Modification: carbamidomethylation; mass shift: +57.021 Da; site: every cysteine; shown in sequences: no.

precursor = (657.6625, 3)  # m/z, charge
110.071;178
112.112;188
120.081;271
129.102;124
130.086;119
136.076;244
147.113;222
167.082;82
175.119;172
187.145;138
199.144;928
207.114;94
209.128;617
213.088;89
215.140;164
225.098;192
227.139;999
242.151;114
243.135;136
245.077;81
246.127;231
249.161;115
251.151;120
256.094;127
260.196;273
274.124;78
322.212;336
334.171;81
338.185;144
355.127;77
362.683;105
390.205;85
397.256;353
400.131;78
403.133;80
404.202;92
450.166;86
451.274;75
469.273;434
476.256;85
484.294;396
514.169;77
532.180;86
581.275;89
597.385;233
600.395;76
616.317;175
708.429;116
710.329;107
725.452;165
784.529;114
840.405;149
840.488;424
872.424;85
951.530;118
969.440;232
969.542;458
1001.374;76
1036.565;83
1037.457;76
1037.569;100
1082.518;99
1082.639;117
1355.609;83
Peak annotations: 147.113 (y1 +K), 260.196 (y2 +L), 397.256 (y3 +H), 484.294 (y4 +S), 130.086 (y1-NH3), 476.256 (y8-H2O++), 129.102 (a1), 110.071 (imm H)
Ranking: {"(carb)-ISIEMNGTLEDQLSHLK": 0.90}
Mods: carbamylation on the N-terminus
Molecular formula: C83H139N23O30S
Theoretical neutral mass: 1969.9779 Da
Precursor mass error: -6.2 ppm
Backbone bonds with an ion: 4 of 16
From protein: Alpha-actinin-4 (ACTN4, O43707)
Protein positions: 675-691
Residues whose order the peaks leave open: I1-L13

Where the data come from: The material is from Homo sapiens. The sample: clinical group: histologically normal; time: adult; material: adrenal gland; extract: SDS-PAGE gel protein fractionation; method: gel fractionation, LTQ Orbitrap Elite; fraction: 08. The digestion used trypsin. The fragments were produced by HCD.